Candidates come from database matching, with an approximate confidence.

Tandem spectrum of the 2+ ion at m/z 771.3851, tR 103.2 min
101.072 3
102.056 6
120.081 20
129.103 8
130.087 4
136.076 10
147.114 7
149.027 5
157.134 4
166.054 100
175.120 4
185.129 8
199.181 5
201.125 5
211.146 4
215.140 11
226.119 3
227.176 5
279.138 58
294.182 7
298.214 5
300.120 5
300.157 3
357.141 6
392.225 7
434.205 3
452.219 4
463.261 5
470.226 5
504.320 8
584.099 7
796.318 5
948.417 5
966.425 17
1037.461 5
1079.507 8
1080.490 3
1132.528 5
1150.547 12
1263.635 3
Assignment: LGPSDYFGEIALLM[Oxidation]
Probability: 0.90
Chemical formula: C71H108N14O22S; Mass error: +4.7 ppm; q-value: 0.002; Organism: Homo sapiens; Neutral mass: 1540.756 Da
Matched peaks:
y(1) +M[Oxidation]: 166.054
y(2) +L: 279.138
y(3) +L: 392.225
y(4) +A: 463.261
b(5): 470.226
b(9): 966.425
b(10) +I: 1079.507
b(11) +A: 1150.547
b(12) +L: 1263.635
y(2)-CH4SO: 215.140
b(5)-H2O: 452.219
b(9)-H2O: 948.417
b(11)-H2O: 1132.528
internal IA-CO: 157.134
internal IA: 185.129
internal LL-CO: 199.181
internal LL: 227.176
internal IAL: 298.214
internal PSD: 300.120
internal GEI: 300.157
internal GPSD: 357.141
imm. E: 102.056
imm. F: 120.081
imm. Y: 136.076

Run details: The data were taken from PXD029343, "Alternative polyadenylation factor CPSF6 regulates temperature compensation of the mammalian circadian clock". Sample organism: Homo sapiens. Conditions of this sample: strain: U-2 OS; material: cells. Digestion was done with trypsin. Fragmentation: HCD; instrument: Q Exactive HF.